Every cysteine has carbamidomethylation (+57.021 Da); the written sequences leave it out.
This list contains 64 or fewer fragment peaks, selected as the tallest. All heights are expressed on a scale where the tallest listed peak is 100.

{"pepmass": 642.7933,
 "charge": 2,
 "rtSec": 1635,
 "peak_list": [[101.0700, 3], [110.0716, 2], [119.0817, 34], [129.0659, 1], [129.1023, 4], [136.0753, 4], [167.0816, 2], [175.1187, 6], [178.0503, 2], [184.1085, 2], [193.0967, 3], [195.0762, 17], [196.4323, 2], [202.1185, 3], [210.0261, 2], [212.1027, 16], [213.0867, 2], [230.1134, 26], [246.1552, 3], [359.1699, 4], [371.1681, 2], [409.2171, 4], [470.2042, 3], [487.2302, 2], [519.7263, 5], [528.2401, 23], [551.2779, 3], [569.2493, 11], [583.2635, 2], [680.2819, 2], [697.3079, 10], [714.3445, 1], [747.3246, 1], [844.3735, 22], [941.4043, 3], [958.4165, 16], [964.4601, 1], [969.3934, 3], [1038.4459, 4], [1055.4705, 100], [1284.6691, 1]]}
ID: TQPNFQCYAR, probability 99%
Modifications: only the fixed ones
Formula: C55H81N17O17S
Matched intensity: 74%
Bond coverage: 8 of 9
From protein: Rieske domain-containing protein (SMACR_07575, A0A8S8ZZE5)
Location: 307-316
Order not fixed by the main ion series: T1-Q2
Peak identities: 175.1187 y1, 246.1552 y2, 409.2171 y3, 569.2493 y4, 697.3079 y5, 844.3735 y6, 958.4165 y7, 1055.4705 y8, 528.2401 y8^2, 230.1134 b2, 680.2819 y5-NH3, 1038.4459 y8-NH3, 519.7263 y8-NH3^2, 212.1027 b2-H2O, 213.0867 b2-NH3, 202.1185 a2, 359.1699 int. PNF, 487.2302 int. QPNF, 101.0700 imm(Q), 136.0753 imm(Y)

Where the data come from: The analysed material came from Sordaria macrospora. Sample details: strain: R19027 (wild type); genotype: wild type; genome: PRJNA391581; material: mycelium; time: 7 days; medium: BMM liquid medium; method: trypsin digestion, pH 8. The peptides result from digestion with trypsin.